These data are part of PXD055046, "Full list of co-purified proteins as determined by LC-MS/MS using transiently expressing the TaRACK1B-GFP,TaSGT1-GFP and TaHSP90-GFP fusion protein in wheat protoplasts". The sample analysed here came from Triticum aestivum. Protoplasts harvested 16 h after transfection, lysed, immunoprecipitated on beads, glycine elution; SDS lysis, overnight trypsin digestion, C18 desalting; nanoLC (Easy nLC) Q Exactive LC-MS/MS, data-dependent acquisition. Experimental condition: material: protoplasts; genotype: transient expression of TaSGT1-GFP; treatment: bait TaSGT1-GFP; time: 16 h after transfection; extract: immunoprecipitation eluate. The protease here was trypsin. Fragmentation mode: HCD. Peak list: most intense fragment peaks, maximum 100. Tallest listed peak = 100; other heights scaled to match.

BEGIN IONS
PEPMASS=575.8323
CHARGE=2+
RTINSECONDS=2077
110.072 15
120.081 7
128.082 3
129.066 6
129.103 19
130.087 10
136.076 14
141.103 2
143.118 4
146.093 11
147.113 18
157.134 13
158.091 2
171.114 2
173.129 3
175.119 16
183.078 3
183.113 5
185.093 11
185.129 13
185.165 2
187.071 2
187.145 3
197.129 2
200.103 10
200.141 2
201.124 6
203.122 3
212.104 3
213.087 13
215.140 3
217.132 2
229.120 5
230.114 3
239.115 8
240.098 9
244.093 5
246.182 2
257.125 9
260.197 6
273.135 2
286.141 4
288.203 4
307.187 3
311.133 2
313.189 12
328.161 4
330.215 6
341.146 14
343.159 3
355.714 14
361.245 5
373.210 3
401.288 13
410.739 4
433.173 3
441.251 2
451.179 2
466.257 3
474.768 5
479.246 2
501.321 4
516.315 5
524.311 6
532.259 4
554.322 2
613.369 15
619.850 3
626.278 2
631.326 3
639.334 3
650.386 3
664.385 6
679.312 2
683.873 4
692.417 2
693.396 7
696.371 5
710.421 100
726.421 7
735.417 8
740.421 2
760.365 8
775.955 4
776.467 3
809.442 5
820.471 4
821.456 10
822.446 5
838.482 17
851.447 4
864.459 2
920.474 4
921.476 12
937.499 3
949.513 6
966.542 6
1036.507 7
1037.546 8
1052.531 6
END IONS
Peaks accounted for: 157.13: a2, 158.09: y1-NH3, 175.12: y1, 185.13: b2, 288.20: y2, 307.19: y5^2, 313.19: b3, 328.16: internal-AQQ, 355.71: y6^2, 401.29: y3, 410.74: y7-H2O^2, 441.25: b4, 474.77: y8-H2O^2, 516.32: y4, 613.37: y5, 692.42: y6-H2O, 693.40: y6-NH3, 710.42: y6, 820.47: y7-H2O, 821.46: y7-NH3, 838.48: y7, 949.51: y8-NH3, 966.54: y8
Assignment: IAQQPPDLLR (confidence 99%)
Modified residues: none
Monoisotopic mass: 1149.6506 Da
Mass error: -0.5 ppm
Matched intensity: 40%
Bond coverage: 8 of 9